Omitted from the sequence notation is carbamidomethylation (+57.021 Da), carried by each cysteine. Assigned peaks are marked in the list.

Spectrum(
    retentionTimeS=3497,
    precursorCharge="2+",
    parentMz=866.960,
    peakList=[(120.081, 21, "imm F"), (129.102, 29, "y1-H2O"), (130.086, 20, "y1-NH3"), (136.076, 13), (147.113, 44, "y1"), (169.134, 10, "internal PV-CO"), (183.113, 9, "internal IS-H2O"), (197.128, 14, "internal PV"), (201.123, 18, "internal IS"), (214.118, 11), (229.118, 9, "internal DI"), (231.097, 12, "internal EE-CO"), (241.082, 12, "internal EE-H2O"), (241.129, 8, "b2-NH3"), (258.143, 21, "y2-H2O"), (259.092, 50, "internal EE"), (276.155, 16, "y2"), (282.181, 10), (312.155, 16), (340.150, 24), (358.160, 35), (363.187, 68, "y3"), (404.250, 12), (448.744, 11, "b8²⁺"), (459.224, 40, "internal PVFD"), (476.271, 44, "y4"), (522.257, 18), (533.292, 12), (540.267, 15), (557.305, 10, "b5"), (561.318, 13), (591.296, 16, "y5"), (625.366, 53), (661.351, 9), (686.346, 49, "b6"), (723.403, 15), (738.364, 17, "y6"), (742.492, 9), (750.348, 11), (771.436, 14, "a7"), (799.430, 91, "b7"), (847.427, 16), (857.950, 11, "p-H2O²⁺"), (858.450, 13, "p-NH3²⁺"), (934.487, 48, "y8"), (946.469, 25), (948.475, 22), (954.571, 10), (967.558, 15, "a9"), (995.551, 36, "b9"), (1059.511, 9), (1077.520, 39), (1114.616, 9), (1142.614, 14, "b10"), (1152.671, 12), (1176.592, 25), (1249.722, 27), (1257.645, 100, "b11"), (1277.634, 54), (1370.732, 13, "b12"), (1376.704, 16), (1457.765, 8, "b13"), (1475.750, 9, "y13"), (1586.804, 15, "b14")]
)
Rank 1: TRGLEEIPVFDISEK
Match confidence: secure
Other candidates: none in contention
Modified residues: none
Molecular formula: C77H125N19O26
Monoisotopic mass: 1731.9043 Da
Organism: Homo sapiens
Measured neutral mass: 1731.905 Da

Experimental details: Sample source (organism): Homo sapiens. Experimental condition: strain: HEK293; material: cells; extract: total proteome; method: SILAC labelling; fraction: 09. The protein sample was treated with trypsin for digestion. Fragment ions were generated by HCD.